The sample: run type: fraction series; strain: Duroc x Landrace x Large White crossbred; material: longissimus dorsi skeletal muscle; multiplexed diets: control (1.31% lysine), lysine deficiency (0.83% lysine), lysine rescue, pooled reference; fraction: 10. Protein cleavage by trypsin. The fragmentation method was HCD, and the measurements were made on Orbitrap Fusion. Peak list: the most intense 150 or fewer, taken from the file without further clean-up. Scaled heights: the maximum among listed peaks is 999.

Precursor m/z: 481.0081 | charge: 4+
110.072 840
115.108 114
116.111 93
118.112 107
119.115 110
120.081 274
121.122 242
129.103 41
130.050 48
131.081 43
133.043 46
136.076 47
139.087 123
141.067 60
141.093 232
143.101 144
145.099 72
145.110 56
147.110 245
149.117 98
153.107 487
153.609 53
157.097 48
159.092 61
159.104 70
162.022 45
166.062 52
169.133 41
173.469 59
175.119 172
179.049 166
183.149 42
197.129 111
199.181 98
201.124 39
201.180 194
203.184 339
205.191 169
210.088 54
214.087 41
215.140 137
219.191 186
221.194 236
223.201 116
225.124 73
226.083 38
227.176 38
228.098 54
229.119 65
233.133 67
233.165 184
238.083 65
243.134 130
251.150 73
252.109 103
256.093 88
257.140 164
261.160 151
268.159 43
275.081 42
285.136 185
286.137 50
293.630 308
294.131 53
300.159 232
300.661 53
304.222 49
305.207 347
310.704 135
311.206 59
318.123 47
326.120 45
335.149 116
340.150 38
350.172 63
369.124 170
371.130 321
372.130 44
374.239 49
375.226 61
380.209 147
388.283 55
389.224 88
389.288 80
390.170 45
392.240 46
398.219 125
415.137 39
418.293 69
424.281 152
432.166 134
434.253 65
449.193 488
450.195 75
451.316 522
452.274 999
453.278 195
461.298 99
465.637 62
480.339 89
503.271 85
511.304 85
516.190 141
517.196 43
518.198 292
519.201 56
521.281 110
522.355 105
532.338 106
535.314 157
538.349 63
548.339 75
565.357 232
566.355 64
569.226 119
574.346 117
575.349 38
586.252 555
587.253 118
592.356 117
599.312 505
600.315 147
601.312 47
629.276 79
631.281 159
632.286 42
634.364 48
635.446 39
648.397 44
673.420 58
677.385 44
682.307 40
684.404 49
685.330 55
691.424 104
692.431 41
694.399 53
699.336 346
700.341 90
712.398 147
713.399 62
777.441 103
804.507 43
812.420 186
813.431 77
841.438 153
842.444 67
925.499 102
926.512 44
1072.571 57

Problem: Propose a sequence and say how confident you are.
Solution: [iTRAQ8plex]-FM[Oxidation]IELDGTENK[iTRAQ8plex] (prob. 0.99)

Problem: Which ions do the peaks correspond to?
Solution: 452.274 b1, 451.316 y1, 599.312 b2, 121.122 reporter ion, 565.357 y2, 453.278 b1 isotope, 535.314 b2-CH4SO, 841.438 b4, 424.281 a1, 600.315 b2 isotope, 712.398 b3, 115.108 reporter ion, 119.115 reporter ion, 118.112 reporter ion, 777.441 y4-H2O, 116.111 reporter ion, 389.224 y4-H2O++, 842.444 b4 isotope, 566.355 y2 isotope, 713.399 b3 isotope, 694.399 y3, 684.404 a3, 648.397 b3-CH4SO

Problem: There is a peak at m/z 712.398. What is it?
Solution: m/z 712.398 is b3: the first 3 residues (FMI), charge 1+.

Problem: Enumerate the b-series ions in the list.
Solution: b1, b2, b3 and b4.

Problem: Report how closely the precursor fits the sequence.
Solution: Against the calculated m/z of 481.0104, the error is -4.7 ppm.